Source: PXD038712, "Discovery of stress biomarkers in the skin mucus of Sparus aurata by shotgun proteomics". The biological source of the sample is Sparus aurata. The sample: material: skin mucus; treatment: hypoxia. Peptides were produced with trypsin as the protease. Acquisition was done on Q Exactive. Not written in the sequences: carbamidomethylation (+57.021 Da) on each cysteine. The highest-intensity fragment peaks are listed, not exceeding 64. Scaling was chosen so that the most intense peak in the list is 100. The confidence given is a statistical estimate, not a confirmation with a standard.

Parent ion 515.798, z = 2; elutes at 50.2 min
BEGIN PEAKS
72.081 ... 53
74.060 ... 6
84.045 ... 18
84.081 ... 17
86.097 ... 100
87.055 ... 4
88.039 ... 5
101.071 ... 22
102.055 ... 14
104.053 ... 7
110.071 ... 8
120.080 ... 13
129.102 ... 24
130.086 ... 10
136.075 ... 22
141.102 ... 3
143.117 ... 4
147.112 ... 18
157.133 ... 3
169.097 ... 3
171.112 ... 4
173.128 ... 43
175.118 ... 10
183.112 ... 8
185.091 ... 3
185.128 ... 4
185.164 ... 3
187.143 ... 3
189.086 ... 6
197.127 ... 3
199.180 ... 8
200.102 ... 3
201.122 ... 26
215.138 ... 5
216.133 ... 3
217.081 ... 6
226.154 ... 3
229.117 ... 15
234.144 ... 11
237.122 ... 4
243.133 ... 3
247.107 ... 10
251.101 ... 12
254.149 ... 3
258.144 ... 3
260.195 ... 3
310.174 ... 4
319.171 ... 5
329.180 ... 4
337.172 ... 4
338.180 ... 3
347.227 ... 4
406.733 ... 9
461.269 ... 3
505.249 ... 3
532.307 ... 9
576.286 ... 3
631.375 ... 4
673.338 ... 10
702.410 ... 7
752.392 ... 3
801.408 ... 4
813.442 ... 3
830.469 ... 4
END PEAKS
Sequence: SIQAVANSLK
Posterior probability: 0.99
Mods: none
Formula: C44H79N13O15
Intensity explained: 64%
Bond coverage: 8 of 9
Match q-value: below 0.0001
Order taken from the database: S1-I2
Ions assigned:
immonium L/I 86.097
immonium V 72.081
a2 173.128
b2 201.122
y1-H2O 129.102
immonium Q 101.071
y1 147.112
immonium Q-NH3 84.045
immonium K-NH3 84.081
y1-NH3 130.086
y8-H2O^2+ 406.733
y5 532.307
b2-H2O 183.112
y7 702.410
immonium N 87.055
y3 347.227
y6 631.375
b3 329.180
AV-CO internal 143.117
y8 830.469
AV internal 171.112
y5-NH3^2+ 258.144
y2 260.195
y8-NH3 813.442
QA internal 200.102
y4 461.269
Probable co-eluting peptide: LDEPAWSGR (2+, m/z 515.75): y1 175.118, b2 229.117, y3 319.171, y4 505.249, y5 576.286, y6 673.338